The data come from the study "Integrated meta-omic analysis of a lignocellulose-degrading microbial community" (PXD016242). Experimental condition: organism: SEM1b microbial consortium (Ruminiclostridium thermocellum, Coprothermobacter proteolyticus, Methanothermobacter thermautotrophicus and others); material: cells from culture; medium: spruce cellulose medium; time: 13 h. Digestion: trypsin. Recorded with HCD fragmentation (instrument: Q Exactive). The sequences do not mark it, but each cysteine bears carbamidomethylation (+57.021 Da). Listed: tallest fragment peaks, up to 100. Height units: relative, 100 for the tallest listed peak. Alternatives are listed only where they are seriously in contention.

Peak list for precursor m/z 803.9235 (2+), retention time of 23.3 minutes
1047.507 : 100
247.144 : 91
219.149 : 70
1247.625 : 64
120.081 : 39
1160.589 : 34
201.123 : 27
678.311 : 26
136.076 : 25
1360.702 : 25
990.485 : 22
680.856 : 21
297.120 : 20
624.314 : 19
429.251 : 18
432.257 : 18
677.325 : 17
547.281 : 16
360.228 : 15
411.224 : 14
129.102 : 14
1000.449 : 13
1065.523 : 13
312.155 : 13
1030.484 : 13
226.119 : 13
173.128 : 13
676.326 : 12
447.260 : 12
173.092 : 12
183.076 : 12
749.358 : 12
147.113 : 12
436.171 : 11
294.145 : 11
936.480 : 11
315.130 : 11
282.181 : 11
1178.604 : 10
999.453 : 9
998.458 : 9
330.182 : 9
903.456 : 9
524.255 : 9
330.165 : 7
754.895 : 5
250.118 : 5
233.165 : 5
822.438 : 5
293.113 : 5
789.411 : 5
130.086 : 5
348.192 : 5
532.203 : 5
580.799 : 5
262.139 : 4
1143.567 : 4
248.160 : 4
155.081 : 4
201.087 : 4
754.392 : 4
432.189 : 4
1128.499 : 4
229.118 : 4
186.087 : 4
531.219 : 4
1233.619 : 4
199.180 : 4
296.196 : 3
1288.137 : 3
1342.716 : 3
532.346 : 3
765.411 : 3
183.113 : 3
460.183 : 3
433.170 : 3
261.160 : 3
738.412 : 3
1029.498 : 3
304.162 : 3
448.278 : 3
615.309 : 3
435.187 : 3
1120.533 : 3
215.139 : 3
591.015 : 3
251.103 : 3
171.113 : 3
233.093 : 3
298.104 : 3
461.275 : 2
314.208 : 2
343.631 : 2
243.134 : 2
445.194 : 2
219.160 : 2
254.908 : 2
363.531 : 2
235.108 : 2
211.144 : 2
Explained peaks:
y9 1047.507
b2 247.144
a2 219.149
y11 1247.625
Imm-F 120.081
y10 1160.589
internal-LS 201.123
y12 1360.702
y8 990.485
y12 2+ 680.856
y11 2+ 624.314
b4-H2O 429.251
y3 432.257
y4 547.281
b3 360.228
y1-H2O 129.102
y9-NH3 1030.484
internal-LS-CO 173.128
y5 676.326
b4 447.260
y1 147.113
internal-FLS-H2O 330.182
y7 903.456
y9 2+ 524.255
y13 2+ M+1 754.895
internal-FL-CO 233.165
y6 789.411
y1-NH3 130.086
internal-FLS 348.192
y10 2+ 580.799
y10-NH3 1143.567
y13 2+ 754.392
internal-LSL-H2O 296.196
internal-LS-H2O 183.113
internal-FL 261.160
y9-H2O 1029.498
y11-H2O 2+ 615.309
internal-IE-CO 215.139
internal-LG 171.113
internal-FLSL 461.275
internal-LSL 314.208
internal-IE 243.134
First choice: VFLSLGSNIEDREK
P(correct): 99%
Modifications: none
Elemental formula: C70H115N19O24
Precursor mass error: -2.4 ppm
Intensity explained: 65%
Bond coverage: 12 of 13
From protein: 2-amino-4-hydroxy-6-hydroxymethyldihydropteridine diphosphokinase (Cthe_2583, A3DIK4)
Residues: 5-18
Taxon: Acetivibrio thermocellus
Precursor neutral mass: 1605.832 Da